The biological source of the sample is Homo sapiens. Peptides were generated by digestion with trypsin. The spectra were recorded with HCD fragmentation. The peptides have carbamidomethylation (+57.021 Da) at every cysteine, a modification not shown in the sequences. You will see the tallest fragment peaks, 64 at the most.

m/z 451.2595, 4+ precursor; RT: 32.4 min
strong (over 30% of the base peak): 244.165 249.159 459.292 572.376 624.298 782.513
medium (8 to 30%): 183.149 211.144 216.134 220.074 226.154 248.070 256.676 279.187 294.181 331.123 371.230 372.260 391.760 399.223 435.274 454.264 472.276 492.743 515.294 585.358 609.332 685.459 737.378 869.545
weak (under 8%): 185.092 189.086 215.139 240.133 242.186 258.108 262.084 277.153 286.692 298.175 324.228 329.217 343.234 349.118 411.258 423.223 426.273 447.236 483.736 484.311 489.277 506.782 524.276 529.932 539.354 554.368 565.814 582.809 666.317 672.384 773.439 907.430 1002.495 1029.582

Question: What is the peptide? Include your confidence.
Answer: IKELTSTCSPIISKPK (99%)

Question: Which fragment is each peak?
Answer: {"y2+": 244.165, "y3+": 372.260, "y4+": 459.292, "y5+": 572.376, "y5++": 286.692, "y6+": 685.459, "y6++": 343.234, "y7+": 782.513, "y7++": 391.760, "y8+": 869.545, "y8++": 435.274, "y9+": 1029.582, "y9++": 515.294, "y10++": 565.814, "y11++": 609.332, "b2+": 242.186, "b3+": 371.230, "b4+": 484.311, "b5+": 585.358, "b7+": 773.439, "y2-H2O+": 226.154, "y5-H2O+": 554.368, "y8-H2O++": 426.273, "y9-NH3++": 506.782, "b9-H2O+": 1002.495, "int. PI-CO": 183.149, "int. SP": 185.092, "int. TS": 189.086, "int. PI": 211.144, "int. LT": 215.139, "int. SK": 216.134, "int. CS-CO": 220.074, "int. CS": 248.070, "int. TC": 262.084, "int. SPI": 298.175, "int. PII": 324.228, "int. ISK": 329.217, "int. STC": 349.118, "int. SPII": 411.258, "int. KELT": 472.276, "int. PIISK": 539.354}

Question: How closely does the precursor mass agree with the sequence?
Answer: The expected m/z is 451.2578, making the error +3.9 ppm.